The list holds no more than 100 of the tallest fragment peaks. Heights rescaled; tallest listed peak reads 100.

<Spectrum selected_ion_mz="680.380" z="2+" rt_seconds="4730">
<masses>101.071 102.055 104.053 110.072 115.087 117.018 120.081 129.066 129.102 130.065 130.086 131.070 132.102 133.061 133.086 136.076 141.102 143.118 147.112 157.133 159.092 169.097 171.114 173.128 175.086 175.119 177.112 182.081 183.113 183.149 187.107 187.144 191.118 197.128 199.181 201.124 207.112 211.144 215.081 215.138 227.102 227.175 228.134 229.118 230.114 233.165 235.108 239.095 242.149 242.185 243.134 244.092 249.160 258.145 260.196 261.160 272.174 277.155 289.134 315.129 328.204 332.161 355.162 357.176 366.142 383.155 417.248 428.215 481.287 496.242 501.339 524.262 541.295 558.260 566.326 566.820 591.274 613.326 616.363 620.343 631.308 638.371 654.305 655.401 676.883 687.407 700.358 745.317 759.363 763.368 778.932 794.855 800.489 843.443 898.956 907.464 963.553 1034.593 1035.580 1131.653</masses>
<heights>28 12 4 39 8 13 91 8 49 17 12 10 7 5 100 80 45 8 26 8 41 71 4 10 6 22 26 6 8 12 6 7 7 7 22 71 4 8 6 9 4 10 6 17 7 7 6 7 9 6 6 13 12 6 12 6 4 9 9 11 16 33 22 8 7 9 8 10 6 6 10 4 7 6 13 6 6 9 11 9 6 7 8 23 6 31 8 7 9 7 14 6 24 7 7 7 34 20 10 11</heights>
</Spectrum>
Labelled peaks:
147.112: y1 +K
260.196: y2 +L
501.339: y4 +QI
616.363: y5 +D
687.407: y6 +A
800.489: y7 +I
963.553: y8 +Y
1034.593: y9 +A
1131.653: y10 +P
566.326: y10(2+)
229.118: b2 +DI
129.102: y1-H2O
130.086: y1-NH3
242.185: y2-H2O
201.124: a2
315.129: internal ADQ
332.161: internal PAY
357.176: internal DQI
428.215: internal IADQ
631.308: internal PAYIAD
101.071: imm(Q)
136.076: imm(Y)
Best candidate: DIPAYIADQILK
Probability correct: 99%
Close rivals: -
Chemical formula: C63H102N14O19 | Calculated monoisotopic mass: 1358.7446 Da | Bonds covered: 9 of 11 | Precursor neutral mass: 1358.745 Da | Order taken from the database: D1-I2, Q9-I10

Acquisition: The sample analysed here came from Drosophila melanogaster. Digested with trypsin. Peptides were fragmented with HCD and the spectra were recorded on Q Exactive.